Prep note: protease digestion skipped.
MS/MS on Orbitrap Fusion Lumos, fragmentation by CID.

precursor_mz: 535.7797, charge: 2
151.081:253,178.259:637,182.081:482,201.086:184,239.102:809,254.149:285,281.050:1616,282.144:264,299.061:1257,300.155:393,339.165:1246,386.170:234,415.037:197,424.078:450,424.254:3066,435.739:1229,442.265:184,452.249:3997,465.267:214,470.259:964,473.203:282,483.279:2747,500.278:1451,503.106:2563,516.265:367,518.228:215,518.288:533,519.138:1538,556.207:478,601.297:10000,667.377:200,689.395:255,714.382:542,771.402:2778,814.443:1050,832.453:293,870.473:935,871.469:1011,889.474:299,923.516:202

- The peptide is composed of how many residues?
  10 residues.

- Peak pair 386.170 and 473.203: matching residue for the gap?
  The gap is 87.033, which matches serine (S), residue mass 87.032.

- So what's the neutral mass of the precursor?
  First m/z − 1.00728, then × 2: 1069.545 Da.

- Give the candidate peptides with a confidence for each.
  EAVGIKSFGY
Certainty: firm, 99%
Runners-up: none in contention

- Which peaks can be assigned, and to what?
  y1 at 182.081; b2 at 201.086; y2 at 239.102; b3-H2O at 282.144; b3 at 300.155; b4-H2O at 339.165; y3 at 386.170; y8(2+) at 435.739; a5 at 442.265; b5-H2O at 452.249; b5 at 470.259; y4 at 473.203; y5 at 601.297; b7-H2O at 667.377; y6 at 714.382; y7 at 771.402; b8-H2O at 814.443; b8 at 832.453; y8 at 870.473; b9-H2O at 871.469; b9 at 889.474